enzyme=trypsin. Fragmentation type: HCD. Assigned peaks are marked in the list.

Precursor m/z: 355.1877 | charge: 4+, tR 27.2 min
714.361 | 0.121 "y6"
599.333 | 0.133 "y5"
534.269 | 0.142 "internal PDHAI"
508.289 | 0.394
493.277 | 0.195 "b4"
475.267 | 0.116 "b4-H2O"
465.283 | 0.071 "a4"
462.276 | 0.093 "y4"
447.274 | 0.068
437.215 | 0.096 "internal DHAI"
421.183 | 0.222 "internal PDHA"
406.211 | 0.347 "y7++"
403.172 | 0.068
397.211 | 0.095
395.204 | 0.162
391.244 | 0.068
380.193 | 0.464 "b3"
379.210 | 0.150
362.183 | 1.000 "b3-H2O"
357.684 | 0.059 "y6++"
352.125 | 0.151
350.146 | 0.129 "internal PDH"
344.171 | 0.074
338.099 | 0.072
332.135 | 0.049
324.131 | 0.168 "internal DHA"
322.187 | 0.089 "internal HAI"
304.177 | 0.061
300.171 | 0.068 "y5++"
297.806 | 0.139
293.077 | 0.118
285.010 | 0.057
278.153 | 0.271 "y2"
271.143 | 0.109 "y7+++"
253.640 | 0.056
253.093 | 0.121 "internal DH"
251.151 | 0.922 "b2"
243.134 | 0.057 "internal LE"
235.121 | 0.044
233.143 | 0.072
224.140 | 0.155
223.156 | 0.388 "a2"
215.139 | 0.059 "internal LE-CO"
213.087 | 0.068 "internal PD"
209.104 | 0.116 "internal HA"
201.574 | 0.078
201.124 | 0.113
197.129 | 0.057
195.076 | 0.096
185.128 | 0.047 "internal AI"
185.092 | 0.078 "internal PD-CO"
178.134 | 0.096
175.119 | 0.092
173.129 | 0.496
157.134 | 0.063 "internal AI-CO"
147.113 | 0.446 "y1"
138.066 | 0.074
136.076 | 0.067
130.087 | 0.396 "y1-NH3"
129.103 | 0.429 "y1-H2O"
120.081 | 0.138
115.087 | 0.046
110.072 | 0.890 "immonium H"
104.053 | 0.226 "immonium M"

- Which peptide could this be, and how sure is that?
  HLEINPDHAIMK (0.99)

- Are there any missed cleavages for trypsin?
  Missed sites: 0.

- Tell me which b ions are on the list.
  b2, b3 and b4.

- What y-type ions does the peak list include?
  y1, y2, y4, y5, y6 and y7.